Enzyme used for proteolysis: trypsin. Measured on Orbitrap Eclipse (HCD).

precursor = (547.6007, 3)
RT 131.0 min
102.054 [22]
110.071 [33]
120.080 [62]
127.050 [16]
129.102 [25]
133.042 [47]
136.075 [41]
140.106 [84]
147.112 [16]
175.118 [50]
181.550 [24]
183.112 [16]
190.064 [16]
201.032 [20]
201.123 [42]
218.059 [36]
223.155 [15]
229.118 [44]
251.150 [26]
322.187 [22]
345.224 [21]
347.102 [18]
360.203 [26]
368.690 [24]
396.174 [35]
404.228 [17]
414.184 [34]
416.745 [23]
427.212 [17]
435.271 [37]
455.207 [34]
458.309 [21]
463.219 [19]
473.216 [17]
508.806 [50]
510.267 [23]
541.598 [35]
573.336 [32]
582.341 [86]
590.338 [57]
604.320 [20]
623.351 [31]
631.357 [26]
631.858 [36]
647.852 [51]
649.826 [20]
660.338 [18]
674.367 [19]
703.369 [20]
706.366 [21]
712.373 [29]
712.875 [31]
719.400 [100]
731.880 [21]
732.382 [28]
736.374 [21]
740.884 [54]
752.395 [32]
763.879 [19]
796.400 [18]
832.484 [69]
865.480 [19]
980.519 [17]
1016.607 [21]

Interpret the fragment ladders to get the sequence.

A precursor at m/z 547.6007 with charge 3+ means a neutral mass of 1639.780 Da.

y fragments, read from the C-terminus, starting with one water and one proton (19.018):
y1 175.118: +156.100 = R
y2 322.187: +147.069 = F
y3 435.271: +113.084 = L/I
y4 582.341: +147.070 = F
y5 719.400: +137.059 = H
y6 832.484: +113.084 = L/I
y? 1016.607: +184.123 = a gap (could be A + L/I, in either order)
From the last y ion up to MH+: 624.18 = unidentified residues

b fragments, read from the N-terminus, starting with one proton (1.007):
b2 218.059: +217.052 = a gap (could be C(+57.02) + G, in either order)
b3 347.102: +129.043 = E

Joining the ladders at b 347.102 and y 1016.607: 278.09 = a gap (could be D + Y, or M + M(+15.99), in either order)

These steps get as far as {217.052}E{278.09}{184.123}LHFLFR, leaving the gaps open. Mass does not tell L from I, so L stands for either.

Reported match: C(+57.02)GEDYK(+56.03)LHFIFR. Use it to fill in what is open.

- C(+57.02)G: calculated 217.052, observed 217.052
- DY: calculated 278.090, observed 278.09
- K(+56.03): calculated 184.121, observed 184.123
Total: 1639.782 Da calculated, 1639.780 Da from the precursor.

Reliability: 0.90
Ions assigned:
- imm. E, 102.054
- imm. H, 110.071
- imm. F, 120.080
- a1, 133.042
- imm. Y, 136.075
- y1, 175.118
- a2, 190.064
- b2, 218.059
- int(LH-CO), 223.155
- int(LH), 251.150
- y2, 322.187
- b3, 347.102
- y5^2, 360.203
- y6^2, 416.745
- y3, 435.271
- int(DYK(+56.03)), 463.219
- y7^2, 508.806
- precursor-H2O^3, 541.598
- y4, 582.341
- y8^2, 590.338
- y9^2, 647.852
- y10-H2O^2, 703.369
- y10^2, 712.373
- y10^2 isotope, 712.875
- y5, 719.400
- y11-H2O^2, 731.880
- y11-H2O^2 isotope, 732.382
- y11^2, 740.884
- y6, 832.484
- y7, 1016.607